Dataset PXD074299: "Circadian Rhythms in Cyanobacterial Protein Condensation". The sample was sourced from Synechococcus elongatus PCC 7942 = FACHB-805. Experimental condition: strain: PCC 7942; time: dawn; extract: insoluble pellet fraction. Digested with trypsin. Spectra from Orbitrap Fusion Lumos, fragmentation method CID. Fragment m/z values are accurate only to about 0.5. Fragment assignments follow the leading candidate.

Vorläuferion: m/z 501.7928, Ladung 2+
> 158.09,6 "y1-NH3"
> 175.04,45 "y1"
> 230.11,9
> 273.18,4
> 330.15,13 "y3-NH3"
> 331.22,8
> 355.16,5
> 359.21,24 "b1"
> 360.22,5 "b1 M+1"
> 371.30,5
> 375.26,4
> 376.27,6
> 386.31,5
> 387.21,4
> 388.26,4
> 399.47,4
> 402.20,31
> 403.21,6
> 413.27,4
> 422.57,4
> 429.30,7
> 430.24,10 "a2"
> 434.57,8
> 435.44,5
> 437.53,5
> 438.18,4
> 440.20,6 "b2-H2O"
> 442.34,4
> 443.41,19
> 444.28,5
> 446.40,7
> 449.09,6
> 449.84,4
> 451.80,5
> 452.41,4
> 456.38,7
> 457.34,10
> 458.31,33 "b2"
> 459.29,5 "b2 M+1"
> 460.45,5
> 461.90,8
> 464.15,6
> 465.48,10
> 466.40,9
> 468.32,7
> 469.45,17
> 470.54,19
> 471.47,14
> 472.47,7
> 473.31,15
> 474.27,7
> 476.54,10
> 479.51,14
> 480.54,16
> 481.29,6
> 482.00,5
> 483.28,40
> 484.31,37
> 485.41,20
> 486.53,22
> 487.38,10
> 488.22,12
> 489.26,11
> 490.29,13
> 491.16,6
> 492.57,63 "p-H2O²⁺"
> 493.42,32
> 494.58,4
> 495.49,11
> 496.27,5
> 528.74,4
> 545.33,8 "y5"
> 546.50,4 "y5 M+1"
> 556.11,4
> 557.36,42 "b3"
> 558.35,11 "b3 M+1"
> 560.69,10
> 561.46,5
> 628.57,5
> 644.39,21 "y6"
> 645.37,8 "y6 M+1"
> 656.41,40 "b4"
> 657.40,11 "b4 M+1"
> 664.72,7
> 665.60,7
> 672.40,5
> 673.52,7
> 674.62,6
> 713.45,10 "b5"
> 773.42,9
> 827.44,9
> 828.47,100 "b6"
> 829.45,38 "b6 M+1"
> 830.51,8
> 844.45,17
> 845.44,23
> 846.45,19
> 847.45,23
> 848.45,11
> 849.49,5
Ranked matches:
  (+229.16)-EVVVGDR (0.99)
Elemental formula: C40[13C]4H76N11[15N]O14; Intensity explained: 39%; Bonds covered: 6 of 6; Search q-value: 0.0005; Precursor neutral mass: 1001.571 Da; Residues whose order the peaks leave open: none